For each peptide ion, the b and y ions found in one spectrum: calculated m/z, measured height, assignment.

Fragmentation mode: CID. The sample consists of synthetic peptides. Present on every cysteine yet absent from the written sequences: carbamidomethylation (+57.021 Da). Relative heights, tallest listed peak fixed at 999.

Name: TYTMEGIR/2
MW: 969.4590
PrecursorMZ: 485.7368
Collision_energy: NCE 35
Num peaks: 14
175.119 30 y1
237.637 40 y4 2+
265.118 320 b2
288.203 20 y2
345.224 100 y3
353.681 30 y6 2+
366.166 60 b3
435.213 30 y7 2+
474.267 80 y4
605.308 120 y5
626.249 30 b5
683.271 20 b6
706.355 999 y6
796.355 30 b7

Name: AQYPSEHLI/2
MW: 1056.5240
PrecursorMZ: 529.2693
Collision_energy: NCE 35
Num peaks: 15
200.103 135 b2
245.186 17 y2
348.190 237 y6 2+
363.166 169 b3
382.245 34 y3
407.180 85 b7 2+
429.721 102 y7 2+
463.722 626 b8 2+
493.751 135 y8 2+
511.287 999 y4
598.320 34 y5
695.372 356 y6
813.353 34 b7
858.436 339 y7
926.437 68 b8

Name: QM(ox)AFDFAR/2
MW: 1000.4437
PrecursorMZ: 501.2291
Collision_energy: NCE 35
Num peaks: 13
175.119 110 y1
246.156 280 y2
276.101 70 b2
347.138 20 b3
363.682 20 y6 2+
393.224 669 y3
437.200 30 y7 2+
494.207 30 b4
508.251 999 y4
609.234 60 b5
655.320 470 y5
726.357 629 y6
827.339 10 b7

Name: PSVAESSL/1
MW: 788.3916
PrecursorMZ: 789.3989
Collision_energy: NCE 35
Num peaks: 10
284.160 150 b3
306.166 50 y3
355.198 290 b4
435.209 60 y4
484.240 999 b5
506.246 190 y5
571.272 639 b6
605.314 350 y6
658.304 500 b7
692.346 30 y7

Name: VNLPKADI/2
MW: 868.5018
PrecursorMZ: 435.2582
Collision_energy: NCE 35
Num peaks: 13
132.102 30 y1
214.119 579 b2
247.129 20 y2
327.203 410 b3
328.703 70 y6 2+
369.711 30 b7 2+
385.724 50 y7 2+
446.261 20 y4
543.314 999 y5
623.388 20 b6
656.398 559 y6
738.414 80 b7
770.441 80 y7

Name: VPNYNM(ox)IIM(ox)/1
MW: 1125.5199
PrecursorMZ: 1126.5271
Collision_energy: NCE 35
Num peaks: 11
392.221 20 y3
474.235 40 b4
539.257 70 y4
588.278 70 b5
653.300 80 y5
735.313 150 b6
816.363 70 y6
848.397 500 b7
930.406 100 y7
961.481 999 b8
1027.459 120 y8

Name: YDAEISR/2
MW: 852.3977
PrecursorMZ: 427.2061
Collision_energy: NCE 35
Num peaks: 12
175.119 40 y1
262.151 160 y2
279.098 599 b2
288.161 20 y5 2+
350.135 130 b3
375.235 340 y3
479.177 100 b4
504.278 230 y4
575.315 999 y5
592.261 50 b5
679.293 20 b6
690.342 130 y6

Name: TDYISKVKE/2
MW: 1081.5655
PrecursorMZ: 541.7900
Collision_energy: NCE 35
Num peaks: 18
217.082 200 b2
276.155 110 y2
352.221 20 y6 2+
375.224 90 y3
380.145 470 b3
433.753 999 y7 2+
468.263 170 b8 2+
491.266 130 y8 2+
493.229 140 b4
503.319 120 y4
580.261 40 b5
590.351 779 y5
703.435 410 y6
708.356 50 b6
807.425 270 b7
866.498 370 y7
935.520 110 b8
981.525 10 y8

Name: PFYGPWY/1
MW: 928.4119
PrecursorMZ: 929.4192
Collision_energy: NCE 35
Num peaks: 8
368.160 100 y2
408.192 90 b3
465.213 819 y3
522.235 460 y4
562.266 70 b5
685.298 719 y5
748.345 999 b6
832.366 120 y6